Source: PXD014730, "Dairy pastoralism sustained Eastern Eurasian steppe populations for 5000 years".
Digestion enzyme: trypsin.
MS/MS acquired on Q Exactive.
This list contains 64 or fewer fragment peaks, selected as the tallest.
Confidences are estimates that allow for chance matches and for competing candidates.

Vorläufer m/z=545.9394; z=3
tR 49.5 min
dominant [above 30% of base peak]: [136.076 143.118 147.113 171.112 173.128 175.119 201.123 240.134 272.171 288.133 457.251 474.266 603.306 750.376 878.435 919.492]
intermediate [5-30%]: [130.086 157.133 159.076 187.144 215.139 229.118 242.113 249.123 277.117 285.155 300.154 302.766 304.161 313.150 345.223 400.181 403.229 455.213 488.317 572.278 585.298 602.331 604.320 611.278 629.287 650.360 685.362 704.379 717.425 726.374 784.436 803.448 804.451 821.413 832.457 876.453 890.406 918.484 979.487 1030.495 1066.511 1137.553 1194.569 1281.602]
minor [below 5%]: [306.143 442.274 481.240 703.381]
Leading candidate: ASVPSGASTGAFEAVER [very high, 99%]
Modified residues: none; Calculated monoisotopic mass: 1634.7900 Da; Explained intensity: 40%; Order not fixed by the main ion series: A1-S2, V3-P4
Annotation:
* 159.076 = b2
* 175.119 = y1
* 240.134 = b3-18
* 242.113 = internal-PSG
* 300.154 = internal-EAV
* 304.161 = y2
* 313.150 = internal-PSGA
* 400.181 = internal-PSGAS
* 403.229 = y3
* 474.266 = y4
* 481.240 = b6-18
* 585.298 = y5-18
* 603.306 = y5
* 750.376 = y6
* 821.413 = y7
* 878.435 = y8
* 979.487 = y9
* 1066.511 = y10
* 1137.553 = y11
* 1194.569 = y12
* 1281.602 = y13